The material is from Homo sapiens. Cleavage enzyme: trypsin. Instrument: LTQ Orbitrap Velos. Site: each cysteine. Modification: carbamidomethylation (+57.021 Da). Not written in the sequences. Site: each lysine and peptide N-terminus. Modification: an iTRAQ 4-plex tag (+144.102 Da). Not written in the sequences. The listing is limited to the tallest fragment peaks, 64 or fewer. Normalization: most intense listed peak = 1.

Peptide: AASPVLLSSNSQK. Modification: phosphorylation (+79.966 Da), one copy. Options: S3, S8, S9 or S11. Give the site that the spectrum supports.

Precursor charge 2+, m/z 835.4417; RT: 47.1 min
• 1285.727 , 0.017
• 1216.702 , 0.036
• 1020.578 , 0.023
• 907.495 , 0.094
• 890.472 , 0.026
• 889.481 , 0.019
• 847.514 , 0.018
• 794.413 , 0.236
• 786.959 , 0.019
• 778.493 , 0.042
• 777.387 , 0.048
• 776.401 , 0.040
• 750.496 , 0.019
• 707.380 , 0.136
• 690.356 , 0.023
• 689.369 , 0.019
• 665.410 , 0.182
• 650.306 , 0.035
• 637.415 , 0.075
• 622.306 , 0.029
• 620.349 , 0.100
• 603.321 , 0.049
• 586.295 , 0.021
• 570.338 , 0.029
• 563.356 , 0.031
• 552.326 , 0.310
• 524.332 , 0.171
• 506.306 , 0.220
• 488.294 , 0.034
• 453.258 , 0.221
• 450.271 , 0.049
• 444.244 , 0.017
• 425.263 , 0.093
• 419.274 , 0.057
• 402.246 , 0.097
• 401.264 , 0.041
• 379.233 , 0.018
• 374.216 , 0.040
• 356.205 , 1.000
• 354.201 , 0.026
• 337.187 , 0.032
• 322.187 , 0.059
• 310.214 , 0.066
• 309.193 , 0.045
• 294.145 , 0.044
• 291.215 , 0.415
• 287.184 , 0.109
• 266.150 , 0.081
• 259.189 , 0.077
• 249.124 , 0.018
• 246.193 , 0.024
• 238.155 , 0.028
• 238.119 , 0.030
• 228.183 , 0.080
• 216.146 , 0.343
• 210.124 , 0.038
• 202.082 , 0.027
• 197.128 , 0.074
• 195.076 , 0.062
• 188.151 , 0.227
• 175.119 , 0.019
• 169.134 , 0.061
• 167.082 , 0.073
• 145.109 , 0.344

The site is S3, and the peptide is written AAS[Phospho]PVLLSSNSQK. The site that agrees with y6 at 794.413, y7 at 907.495 and y10 at 1216.702 is S3 and not S8. The modification must be on S3, not on S9, to fit y5 at 707.380, y6 at 794.413 and y7 at 907.495. For y3 at 506.306, y5 at 707.380 and y6 at 794.413, S3 gives a match and placement on S11 gives none.

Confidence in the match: 99%
Annotation: intact tag at 145.109, int PV-CO at 169.134, a1 at 188.151, int PV at 197.128, int SN at 202.082, b1 at 216.146, a2 at 259.189, b2 at 287.184, y1 at 291.215, int PVL at 310.214, b3-H3PO4 at 356.205, y2-H2O at 401.264, y2-NH3 at 402.246, y2 at 419.274, b4-H3PO4 at 453.258, y3-H2O at 488.294, y3 at 506.306, b5-H3PO4 at 552.326, y4-NH3 at 603.321, y4 at 620.349, a5 at 622.306, b5 at 650.306, b6-H3PO4 at 665.410, y5-H2O at 689.369, y5-NH3 at 690.356, y5 at 707.380, y6-H2O at 776.401, y6-NH3 at 777.387, b7-H3PO4 at 778.493, y6 at 794.413, y7-H2O at 889.481, y7-NH3 at 890.472, y7 at 907.495, y8 at 1020.578, y10 at 1216.702, y11-H3PO4 at 1285.727